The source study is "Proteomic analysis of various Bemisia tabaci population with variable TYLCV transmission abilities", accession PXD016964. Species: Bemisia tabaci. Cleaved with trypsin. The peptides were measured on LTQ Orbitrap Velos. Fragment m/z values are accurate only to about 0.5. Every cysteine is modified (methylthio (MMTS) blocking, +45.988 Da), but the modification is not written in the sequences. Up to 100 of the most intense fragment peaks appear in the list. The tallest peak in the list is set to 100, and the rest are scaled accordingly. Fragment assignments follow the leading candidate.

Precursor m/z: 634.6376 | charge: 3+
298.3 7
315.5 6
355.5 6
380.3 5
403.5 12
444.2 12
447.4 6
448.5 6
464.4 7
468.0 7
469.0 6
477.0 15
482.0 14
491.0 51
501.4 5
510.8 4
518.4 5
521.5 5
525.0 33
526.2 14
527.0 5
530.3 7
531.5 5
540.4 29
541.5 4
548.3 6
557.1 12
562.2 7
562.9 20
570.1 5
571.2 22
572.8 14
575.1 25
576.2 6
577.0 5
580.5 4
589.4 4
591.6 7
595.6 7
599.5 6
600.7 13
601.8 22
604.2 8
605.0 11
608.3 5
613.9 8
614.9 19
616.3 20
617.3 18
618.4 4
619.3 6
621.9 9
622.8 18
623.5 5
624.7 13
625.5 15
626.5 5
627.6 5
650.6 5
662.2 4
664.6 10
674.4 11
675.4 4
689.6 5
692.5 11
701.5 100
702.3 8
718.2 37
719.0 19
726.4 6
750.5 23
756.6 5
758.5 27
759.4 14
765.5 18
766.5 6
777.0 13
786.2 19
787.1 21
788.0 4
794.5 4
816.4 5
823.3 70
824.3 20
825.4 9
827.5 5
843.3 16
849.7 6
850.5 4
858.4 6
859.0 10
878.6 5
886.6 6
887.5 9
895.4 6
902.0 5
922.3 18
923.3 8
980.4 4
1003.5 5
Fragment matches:
575.1: y6
674.4: y7 +V
823.3: y8 +C
922.3: y9 +V
701.5: y14 2+
765.5: y15 2+ +K
601.8: y17 3+ +SW
843.3: b8
980.4: b9 +H
491.0: b9 2+
540.4: b10 2+ +V
614.9: b11 2+ +C
664.6: b12 2+ +V
750.5: b14 2+ +GD
786.2: b15 2+ +A
557.1: y6-H2O
777.0: b15-H2O 2+
576.2: y6 isotope
675.4: y7 isotope
824.3: y8 isotope
923.3: y9 isotope
Possible sequences:
#1 VSWKPSGTHVCVGDAQGK (confidence 0.99)
Intensity explained: 41%
Cleavages seen: 10 of 17
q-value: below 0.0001
Protein: Cytoplasmic dynein 1 intermediate chain (BEMITA_LOCUS14232, A0A9P0AP62)
Protein's organism: Bemisia tabaci
Precursor neutral mass: 1900.891 Da
Stretches of unproven order: S2-W3, P5-T8, G13-D14, Q16-K18